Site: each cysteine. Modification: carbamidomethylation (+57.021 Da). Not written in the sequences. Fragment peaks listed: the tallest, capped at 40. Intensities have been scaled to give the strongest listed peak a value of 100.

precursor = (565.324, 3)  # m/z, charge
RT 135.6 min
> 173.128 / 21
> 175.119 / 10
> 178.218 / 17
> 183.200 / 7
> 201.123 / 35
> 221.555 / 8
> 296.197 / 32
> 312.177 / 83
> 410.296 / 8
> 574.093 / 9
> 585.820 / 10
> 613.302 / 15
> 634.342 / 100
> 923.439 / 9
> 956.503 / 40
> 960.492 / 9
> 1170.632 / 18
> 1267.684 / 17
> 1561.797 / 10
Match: ISIIPPLFTVSVDHR, 99%
PTMs: none
Molecular formula: C79H128N20O21
Matched intensity: 76%
Protein match: Translocon-associated protein subunit delta (SSR4, P51571)
Location: 125-139
Species: Homo sapiens
Precursor neutral mass: 1692.950 Da
Peak labels: 175.119: y1 +R | 312.177: y2 +H | 613.302: y5 +SVD | 960.492: y8 +FTV | 1170.632: y10 +PL | 585.820: y10++ | 1267.684: y11 +P | 634.342: y11++ | 201.123: b2 +IS | 296.197: b3-H2O | 173.128: a2

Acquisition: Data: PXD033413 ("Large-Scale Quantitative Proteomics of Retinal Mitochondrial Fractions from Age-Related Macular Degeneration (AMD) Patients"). The sample comes from Homo sapiens. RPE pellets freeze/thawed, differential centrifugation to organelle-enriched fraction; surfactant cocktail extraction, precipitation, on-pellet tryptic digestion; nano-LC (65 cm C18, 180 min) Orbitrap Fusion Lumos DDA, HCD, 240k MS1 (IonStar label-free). The sample: material: retinal pigment epithelium, organelle-enriched fraction; clinical group: no AMD (Minnesota Grading System stage 1). Enzyme: trypsin. Recorded on Orbitrap Fusion Lumos.